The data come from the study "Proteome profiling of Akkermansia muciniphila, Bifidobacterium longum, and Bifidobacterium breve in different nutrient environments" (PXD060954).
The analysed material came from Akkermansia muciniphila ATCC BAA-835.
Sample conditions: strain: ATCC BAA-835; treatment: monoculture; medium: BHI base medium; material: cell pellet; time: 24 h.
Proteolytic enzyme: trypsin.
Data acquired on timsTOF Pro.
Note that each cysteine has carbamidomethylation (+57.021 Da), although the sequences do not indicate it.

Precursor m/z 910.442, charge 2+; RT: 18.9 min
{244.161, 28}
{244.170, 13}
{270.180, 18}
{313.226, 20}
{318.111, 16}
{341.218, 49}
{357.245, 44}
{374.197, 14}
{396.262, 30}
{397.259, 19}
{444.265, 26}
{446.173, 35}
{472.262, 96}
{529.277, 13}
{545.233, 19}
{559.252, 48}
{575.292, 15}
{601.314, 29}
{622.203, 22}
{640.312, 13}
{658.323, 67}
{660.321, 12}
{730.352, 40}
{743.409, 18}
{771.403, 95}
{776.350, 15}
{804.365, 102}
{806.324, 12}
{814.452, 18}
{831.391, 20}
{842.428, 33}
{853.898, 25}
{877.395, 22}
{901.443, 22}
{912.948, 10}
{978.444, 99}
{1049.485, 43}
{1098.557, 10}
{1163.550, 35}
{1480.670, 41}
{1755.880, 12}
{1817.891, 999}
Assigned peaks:
244.170  y2 +PK
357.245  y3 +L
601.314  y5 +ED
730.352  y6 +E
877.395  y7 +M(ox)
978.444  y8 +T
1049.485  y9 +A
804.365  y15++
853.898  y16++ +V
270.180  b3 +LVG
341.218  b4 +A
472.262  b5 +M
529.277  b6 +G
658.323  b7 +E
771.403  b8 +L
842.428  b9 +A
1098.557  y10-CH4SO
640.312  b7-H2O
444.265  a5
743.409  a8
901.443  p-H2O++
318.111  int(MGE)
Peptide call: LVGAMGELATM(ox)EEDLPK - confident, 99%
PTMs: oxidation on M11
Calculated monoisotopic mass: 1818.8743 Da
Intensity explained: 39%
Bond coverage: 14 of 16
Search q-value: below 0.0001
Measured neutral mass: 1818.869 Da
Stretches of unproven order: E13-D14, P16-K17